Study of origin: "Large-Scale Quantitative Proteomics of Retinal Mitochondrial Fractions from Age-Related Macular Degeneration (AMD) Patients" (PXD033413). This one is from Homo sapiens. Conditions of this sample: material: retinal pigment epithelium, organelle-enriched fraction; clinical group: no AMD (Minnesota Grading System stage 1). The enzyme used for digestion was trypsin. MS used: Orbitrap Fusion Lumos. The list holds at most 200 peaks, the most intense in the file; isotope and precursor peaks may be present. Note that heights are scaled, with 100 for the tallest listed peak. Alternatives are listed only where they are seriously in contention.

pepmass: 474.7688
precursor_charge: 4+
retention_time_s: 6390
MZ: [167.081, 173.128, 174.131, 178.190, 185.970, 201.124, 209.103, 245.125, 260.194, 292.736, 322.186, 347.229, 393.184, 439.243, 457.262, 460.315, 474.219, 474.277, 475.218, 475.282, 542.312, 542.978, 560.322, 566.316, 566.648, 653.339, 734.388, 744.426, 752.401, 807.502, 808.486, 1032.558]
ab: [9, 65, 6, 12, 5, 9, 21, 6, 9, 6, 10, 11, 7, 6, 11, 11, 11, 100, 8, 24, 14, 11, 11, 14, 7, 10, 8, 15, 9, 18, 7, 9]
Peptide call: SLAHLETLSHSFILSLK, very strong
Chemical formula: C87H142N22O25; Calculated monoisotopic mass: 1895.0516 Da; Matched intensity: 43%; From protein: NBAS subunit of NRZ tethering complex (NBAS, A2RRP1); Observed mass: 1895.046 Da
Fragment assignments:
y2: 260.194
y3: 347.229
y4: 460.315
y7: 807.502
y13++: 744.426
y14+++: 542.312
b2: 201.124
b7: 752.401
b7-H2O: 734.388
b12-H2O++: 653.339
a2: 173.128
AH internal: 209.103
a2 isotope: 174.131